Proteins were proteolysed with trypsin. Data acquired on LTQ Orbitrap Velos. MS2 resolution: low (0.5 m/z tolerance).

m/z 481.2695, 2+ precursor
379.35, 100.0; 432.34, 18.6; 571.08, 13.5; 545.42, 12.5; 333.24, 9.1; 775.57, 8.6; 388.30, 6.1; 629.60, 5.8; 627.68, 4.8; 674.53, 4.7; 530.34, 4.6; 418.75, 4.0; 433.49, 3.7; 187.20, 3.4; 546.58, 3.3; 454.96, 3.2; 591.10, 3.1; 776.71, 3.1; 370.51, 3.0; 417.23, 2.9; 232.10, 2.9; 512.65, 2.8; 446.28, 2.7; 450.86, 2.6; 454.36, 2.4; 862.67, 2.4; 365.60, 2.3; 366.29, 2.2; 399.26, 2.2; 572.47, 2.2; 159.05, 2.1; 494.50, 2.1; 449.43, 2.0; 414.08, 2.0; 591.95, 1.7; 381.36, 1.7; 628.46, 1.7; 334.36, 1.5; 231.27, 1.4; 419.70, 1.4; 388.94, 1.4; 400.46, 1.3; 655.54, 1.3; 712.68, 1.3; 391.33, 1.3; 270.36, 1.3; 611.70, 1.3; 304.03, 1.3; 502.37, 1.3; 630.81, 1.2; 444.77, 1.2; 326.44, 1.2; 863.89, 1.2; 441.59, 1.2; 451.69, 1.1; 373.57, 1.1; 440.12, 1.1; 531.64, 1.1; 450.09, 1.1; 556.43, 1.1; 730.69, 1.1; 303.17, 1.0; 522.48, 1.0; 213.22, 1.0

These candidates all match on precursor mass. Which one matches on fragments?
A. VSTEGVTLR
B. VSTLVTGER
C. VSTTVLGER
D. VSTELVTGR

D fits best. Counting the matched b and y ions gives 8 for A, 7 for B, 7 for C and 13 for D.

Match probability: 99%
Ion assignments: 379.35 = y_7-H2O^2 | 432.34 = y_4 | 545.42 = y_5 | 333.24 = y_3 | 775.57 = y_7 | 388.30 = y_7^2 | 674.53 = y_6 | 530.34 = b_5 | 433.49 = y_4 M+1 | 187.20 = b_2 | 546.58 = y_5 M+1 | 776.71 = y_7 M+1 | 417.23 = b_4 | 232.10 = y_2 | 862.67 = y_8 | 399.26 = b_4-H2O